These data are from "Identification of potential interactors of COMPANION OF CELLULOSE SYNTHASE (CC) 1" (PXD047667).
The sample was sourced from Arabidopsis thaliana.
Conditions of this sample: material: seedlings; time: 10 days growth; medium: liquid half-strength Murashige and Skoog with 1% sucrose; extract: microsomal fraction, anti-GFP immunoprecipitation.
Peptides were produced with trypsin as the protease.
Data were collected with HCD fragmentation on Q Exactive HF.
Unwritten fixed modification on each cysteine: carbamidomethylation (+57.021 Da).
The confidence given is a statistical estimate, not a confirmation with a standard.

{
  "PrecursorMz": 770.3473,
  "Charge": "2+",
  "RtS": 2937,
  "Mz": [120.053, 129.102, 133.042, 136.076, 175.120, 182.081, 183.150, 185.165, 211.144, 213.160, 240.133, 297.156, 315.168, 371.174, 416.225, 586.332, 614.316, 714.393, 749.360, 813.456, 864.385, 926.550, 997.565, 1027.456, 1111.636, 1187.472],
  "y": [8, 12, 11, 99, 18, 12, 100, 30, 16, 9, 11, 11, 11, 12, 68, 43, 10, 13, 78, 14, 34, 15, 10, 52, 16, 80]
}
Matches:
- AAPICYDGFEPSGR [0.99]
Mods: only the fixed ones
Chemical formula: C67H98N18O22S
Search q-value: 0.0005
Protein match: Tyrosine--tRNA ligase 1, cytoplasmic (At2g33840, Q8S9J2)
Residues whose order the peaks leave open: A1-P3, G8-E10, P11-G13
Fragment assignments:
175.12 y1
416.23 y4
749.36 y7
864.39 y8
1027.46 y9
1187.47 y10
240.13 b3
183.15 internal-PI-CO
211.14 internal-PI
371.17 internal-PIC
133.04 immonium C(cam)
136.08 immonium Y